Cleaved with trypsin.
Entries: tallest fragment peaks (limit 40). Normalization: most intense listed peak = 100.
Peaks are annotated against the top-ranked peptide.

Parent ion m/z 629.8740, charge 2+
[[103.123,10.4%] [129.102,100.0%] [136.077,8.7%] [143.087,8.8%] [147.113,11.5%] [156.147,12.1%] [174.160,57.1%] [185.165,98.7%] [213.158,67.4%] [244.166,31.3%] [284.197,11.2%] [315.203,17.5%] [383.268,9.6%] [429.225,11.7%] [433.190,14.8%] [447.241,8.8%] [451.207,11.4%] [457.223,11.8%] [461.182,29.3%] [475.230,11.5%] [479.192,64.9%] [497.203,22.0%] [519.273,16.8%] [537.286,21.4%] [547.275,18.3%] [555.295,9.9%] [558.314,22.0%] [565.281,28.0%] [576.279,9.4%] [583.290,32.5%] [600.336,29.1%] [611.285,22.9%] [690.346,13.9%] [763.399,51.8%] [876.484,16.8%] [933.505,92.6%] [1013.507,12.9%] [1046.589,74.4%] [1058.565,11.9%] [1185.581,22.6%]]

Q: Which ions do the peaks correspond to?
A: 147.11 is y1+; 244.17 is y2+; 315.20 is y3+; 600.34 is y6+; 763.40 is y7+; 876.48 is y8+; 933.51 is y9+; 1046.59 is y10+; 213.16 is b2+; 383.27 is b4+; 129.10 is y1-H2O+; 185.17 is a2+; 284.20 is internal IGL; 136.08 is immonium Y

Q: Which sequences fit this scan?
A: IVIGLYGEVAPK
Conf.: 0.99
Also possible: none

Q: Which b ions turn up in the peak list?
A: b2 and b4.

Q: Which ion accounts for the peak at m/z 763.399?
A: The identity of the m/z 763.399 peak is y7+: the last 7 residues (YGEVAPK), charge 1+.